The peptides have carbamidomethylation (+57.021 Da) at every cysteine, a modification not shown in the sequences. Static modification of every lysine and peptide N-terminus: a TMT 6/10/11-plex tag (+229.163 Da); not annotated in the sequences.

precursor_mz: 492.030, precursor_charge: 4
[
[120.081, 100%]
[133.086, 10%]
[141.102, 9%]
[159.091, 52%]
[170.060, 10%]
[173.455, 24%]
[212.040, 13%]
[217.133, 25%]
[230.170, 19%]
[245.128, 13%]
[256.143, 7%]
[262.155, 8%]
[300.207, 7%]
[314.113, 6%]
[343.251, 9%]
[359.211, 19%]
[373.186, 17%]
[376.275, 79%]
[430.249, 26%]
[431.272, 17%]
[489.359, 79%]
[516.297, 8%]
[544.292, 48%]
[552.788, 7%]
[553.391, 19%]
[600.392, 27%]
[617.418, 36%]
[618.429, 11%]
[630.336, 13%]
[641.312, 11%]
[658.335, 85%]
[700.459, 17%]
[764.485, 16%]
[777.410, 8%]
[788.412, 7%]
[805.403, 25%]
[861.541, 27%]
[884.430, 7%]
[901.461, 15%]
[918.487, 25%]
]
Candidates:
1) EANNFLWPFQLK	0.99
Formula: C89[13C]8H143N19[15N]2O22
Bond coverage: 11 of 11
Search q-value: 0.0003
Precursor neutral mass: 1964.091 Da
Residues the ladder does not order: none
Ions assigned: F immonium 120.081 | W immonium 159.091 | int(PF-CO) 217.133 | tag ion 230.170 | int(PF) 245.128 | b1 359.211 | int(PFQ) 373.186 | y1 376.275 | b2 430.249 | y5++ 431.272 | y2 489.359 | a3 516.297 | b3 544.292 | y3-NH3 600.392 | y3 617.418 | a4 630.336 | b4-NH3 641.312 | b4 658.335 | y4 764.485 | a5 777.410 | b5 805.403 | y5 861.541 | b6-NH3 901.461 | b6 918.487

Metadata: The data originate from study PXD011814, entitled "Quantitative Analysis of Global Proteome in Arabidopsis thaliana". Origin (species): Arabidopsis thaliana. Sample details: material: seedling. Protein digestion was performed with trypsin. Spectra from Q Exactive, fragmentation method HCD.